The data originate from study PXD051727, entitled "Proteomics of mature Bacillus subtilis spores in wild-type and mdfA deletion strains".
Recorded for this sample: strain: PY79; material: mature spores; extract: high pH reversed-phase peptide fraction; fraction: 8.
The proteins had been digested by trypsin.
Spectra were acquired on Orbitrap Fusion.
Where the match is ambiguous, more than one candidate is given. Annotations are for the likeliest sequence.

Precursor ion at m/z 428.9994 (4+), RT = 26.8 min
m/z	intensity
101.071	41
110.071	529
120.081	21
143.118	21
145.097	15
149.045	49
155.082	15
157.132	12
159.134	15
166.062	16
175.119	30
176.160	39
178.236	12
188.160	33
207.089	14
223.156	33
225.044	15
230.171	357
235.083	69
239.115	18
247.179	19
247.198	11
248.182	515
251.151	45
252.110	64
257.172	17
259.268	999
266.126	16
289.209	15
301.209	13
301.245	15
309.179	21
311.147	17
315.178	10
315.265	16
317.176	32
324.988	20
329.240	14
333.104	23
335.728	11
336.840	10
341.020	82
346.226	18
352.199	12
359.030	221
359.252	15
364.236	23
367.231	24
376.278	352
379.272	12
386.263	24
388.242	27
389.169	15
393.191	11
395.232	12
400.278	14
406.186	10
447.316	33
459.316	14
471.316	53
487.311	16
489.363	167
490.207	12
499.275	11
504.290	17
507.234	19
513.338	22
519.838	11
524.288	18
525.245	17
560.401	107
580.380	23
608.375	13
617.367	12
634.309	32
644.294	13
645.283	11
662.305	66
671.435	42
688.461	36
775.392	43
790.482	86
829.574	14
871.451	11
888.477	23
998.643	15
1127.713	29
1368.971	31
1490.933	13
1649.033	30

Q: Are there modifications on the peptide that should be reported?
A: Yes. Modification(s): a TMT 6/10/11-plex tag on K13.

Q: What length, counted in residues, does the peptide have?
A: Its length is 13 residues.

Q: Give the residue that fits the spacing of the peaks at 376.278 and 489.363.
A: For a gap of 113.085, the match is leucine or isoleucine (L/I), with residue mass 113.084.

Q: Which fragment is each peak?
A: 376.278 -> y1, 489.363 -> y2, 560.401 -> y3, 688.461 -> y4, 252.110 -> b2, 525.245 -> b5, 662.305 -> b6, 775.392 -> b7, 888.477 -> b8, 359.252 -> y1-NH3, 671.435 -> y4-NH3, 235.083 -> b2-NH3, 406.186 -> b4-H2O, 507.234 -> b5-H2O, 644.294 -> b6-H2O, 645.283 -> b6-NH3, 871.451 -> b8-NH3, 634.309 -> a6, 352.199 -> int(THL), 364.236 -> int(HLL), 101.071 -> imm Q, 110.071 -> imm H, 230.171 -> whole tag

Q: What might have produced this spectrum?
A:
- NHTATHLLHQALK[+229.1629] (secure)

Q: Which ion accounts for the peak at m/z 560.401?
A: The ion y3 gives the peak at m/z 560.401; it corresponds to the last 3 residues (ALK), charge 1+.

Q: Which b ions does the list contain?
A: b2, b5, b6, b7 and b8.